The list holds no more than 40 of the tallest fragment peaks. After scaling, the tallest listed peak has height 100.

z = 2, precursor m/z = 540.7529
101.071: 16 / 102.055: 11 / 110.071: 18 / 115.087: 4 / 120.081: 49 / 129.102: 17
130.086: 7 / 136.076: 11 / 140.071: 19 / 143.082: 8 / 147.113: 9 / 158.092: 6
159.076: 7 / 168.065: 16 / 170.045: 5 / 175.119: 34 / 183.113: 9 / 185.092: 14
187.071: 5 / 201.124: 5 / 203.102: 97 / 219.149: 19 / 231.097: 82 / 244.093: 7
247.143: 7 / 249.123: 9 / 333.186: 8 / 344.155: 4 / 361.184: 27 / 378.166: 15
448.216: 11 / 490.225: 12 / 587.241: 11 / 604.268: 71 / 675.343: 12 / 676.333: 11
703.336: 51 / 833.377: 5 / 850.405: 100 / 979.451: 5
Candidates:
1. TEFVNEGER, 99%
Calculated monoisotopic mass: 1079.4884 Da; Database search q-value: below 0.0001; Protein: ADP-ribosylarginine hydrolase CG2909 (CG2909, Q9W2W5); Measured neutral mass: 1079.491 Da; Order not fixed by the main ion series: G7-E8
Peak annotations:
- 175.119: y1
- 361.184: y3
- 490.225: y4
- 604.268: y5
- 703.336: y6
- 850.405: y7
- 979.451: y8
- 231.097: b2
- 378.166: b3
- 158.092: y1-NH3
- 344.155: y3-NH3
- 587.241: y5-NH3
- 833.377: y7-NH3
- 203.102: a2
- 159.076: EG-CO internal
- 187.071: EG internal
- 219.149: FV-CO internal
- 244.093: NE internal
- 247.143: FV internal
- 102.055: imm(E)
- 120.081: imm(F)

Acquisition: The sample is from Drosophila melanogaster. Proteins were cut into peptides with trypsin. Data were collected with HCD fragmentation on Q Exactive.